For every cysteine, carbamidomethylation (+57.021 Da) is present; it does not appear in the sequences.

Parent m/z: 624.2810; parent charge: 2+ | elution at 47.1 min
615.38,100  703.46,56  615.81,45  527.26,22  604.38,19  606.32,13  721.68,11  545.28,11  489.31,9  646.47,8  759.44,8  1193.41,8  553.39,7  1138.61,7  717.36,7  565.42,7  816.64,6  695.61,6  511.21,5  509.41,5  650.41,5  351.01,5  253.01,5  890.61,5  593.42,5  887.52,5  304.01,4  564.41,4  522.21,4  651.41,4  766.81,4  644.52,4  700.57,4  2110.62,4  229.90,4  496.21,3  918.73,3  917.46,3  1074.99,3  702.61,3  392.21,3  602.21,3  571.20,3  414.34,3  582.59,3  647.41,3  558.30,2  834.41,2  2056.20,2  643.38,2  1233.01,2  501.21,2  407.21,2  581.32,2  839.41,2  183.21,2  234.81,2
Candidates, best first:
* DNTTIVDGAGER (99%)
Modifications: none
Chemical formula: C49H82N16O22
Error: -25.2 ppm
Share of listed intensity explained: 49%
Backbone bonds with an ion: 5 of 11
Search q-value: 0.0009
Observed mass: 1246.547 Da
Peak identities: parent-18^2+ at 615.38 | y7 at 703.46 | b5-18 at 527.26 | y6 at 604.38 | b5 at 545.28 | y5 at 489.31 | b7 at 759.44 | b9 at 887.52 | b6 at 644.52 | y9 at 917.46

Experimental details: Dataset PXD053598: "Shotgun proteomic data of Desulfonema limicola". The sample was prepared from Desulfonema limicola str. Jadebusen. Sample conditions: strain: Jadebusen; material: cells; extract: whole-cell urea/thiourea lysate, tryptic in-solution digest (shotgun). The protein sample was treated with trypsin for digestion. The mass spectrometer was Bruker Daltonics amaZon series. Fragment masses are of low resolution, good to about 0.5 m/z.